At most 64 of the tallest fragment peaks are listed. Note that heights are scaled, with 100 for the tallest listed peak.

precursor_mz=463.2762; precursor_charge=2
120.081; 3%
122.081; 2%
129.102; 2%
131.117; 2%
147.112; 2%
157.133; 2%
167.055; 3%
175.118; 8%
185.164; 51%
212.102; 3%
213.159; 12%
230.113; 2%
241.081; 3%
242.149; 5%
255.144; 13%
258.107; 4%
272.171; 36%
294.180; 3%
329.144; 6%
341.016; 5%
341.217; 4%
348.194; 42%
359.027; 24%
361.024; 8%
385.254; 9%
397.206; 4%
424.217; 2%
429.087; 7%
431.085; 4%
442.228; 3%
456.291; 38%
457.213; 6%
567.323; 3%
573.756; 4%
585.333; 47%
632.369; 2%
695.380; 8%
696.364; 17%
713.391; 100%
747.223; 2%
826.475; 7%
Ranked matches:
* VIQEAIPR: 0.99
Modified residues: none | From protein: Dynein heavy chain (SS50377_17131, V6LF91) | Measured neutral mass: 924.538 Da
Fragment ions:
y1	175.118
a2	185.164
b2	213.159
internal QE-CO	230.113
internal IQ	242.149
y2-NH3	255.144
internal QE	258.107
y2	272.171
internal QEA	329.144
b3	341.217
y6-H2O^2	348.194
y3	385.254
internal IQEA	442.228
y4	456.291
y5-H2O	567.323
y5	585.333
y6-H2O	695.380
y6-NH3	696.364
y6	713.391
y7	826.475

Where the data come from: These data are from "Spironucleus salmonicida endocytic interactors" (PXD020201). The sample is from Spironucleus salmonicida. Sample conditions: extract: native anti-HA co-immunoprecipitation eluate. Peptides were generated by digestion with trypsin. Source instrument: Orbitrap Fusion Lumos.